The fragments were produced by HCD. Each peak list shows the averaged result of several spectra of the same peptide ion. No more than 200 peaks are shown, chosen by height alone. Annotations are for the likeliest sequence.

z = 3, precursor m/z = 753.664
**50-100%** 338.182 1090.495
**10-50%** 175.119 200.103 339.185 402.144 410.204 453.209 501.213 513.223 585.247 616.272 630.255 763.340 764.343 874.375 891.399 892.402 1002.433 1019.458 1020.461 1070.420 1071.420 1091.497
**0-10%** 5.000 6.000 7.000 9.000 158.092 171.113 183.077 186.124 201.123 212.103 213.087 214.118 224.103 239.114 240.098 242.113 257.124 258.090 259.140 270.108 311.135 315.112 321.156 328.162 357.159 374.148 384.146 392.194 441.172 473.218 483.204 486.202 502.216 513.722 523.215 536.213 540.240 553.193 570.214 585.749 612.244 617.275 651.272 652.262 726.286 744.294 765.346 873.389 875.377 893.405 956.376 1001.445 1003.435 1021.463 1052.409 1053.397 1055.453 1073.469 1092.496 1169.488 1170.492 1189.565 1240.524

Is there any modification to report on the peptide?
Yes, it bears carbamidomethylation on C4.

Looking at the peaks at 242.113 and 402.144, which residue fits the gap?
Gap: 160.031 | Match: cysteine (C) with carbamidomethylation | Residue mass: 160.031

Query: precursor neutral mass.
Neutral mass = 3 × (m/z − 1.00728) = 2257.970 Da.

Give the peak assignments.
158.092 y1-NH3; 171.113 int VA; 175.119 y1; 200.103 int AQ; 212.103 int GGP; 213.087 int PD; 214.118 a3; 224.103 b3-H2O; 242.113 b3; 257.124 int QQ; 258.090 int PC(cam); 270.108 int GPD; 311.135 int FY; 315.112 int GPC(cam); 321.156 y2-NH3; 328.162 int AQQ; 338.182 y2; 339.185 y2 isotope; 357.159 int PC(cam)V; 374.148 a4; 384.146 int GPDN; 402.144 b4; 453.209 y3; 473.218 a5; 483.204 b5-H2O; 486.202 int PC(cam)VE; 501.213 b5; 502.216 b5 isotope; 612.244 b6-H2O; 616.272 y4; 617.275 y4 isotope; 630.255 b6; 726.286 b8-H2O; 744.294 b8; 763.340 y5; 764.343 y5 isotope; 765.346 y5 2nd isotope; 873.389 y6-H2O; 874.375 y6-NH3; 875.377 y6-NH3 isotope; 891.399 y6; 892.402 y6 isotope; 893.405 y6 2nd isotope; 956.376 b10; 1001.445 y7-H2O; 1002.433 y7-NH3; 1003.435 y7-NH3 isotope; 1019.458 y7; 1020.461 y7 isotope; 1021.463 y7 2nd isotope; 1052.409 b11-H2O; 1053.397 b11-NH3; 1070.420 b11; 1071.420 b11 isotope; 1073.469 y8-NH3; 1090.495 y8; 1091.497 y8 isotope; 1092.496 y8 2nd isotope; 1169.488 b12; 1170.492 b12 isotope; 1189.565 y9; 1240.524 b13

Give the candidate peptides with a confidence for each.
1) SGPC(cam)VEGGPDNVAQQFYDYR: 0.99

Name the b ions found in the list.
b3, b4, b5, b6, b8, b10, b11, b12 and b13.

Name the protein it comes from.
Uncharacterized lipoprotein YbjP (ybjP, P75818), residues 33 to 52.

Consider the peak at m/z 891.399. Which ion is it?
m/z 891.399 is assigned as y6, that is, the last 6 residues (QFYDYR), charge 1+.

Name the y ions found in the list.
y1, y2, y3, y4, y5, y6, y7, y8 and y9.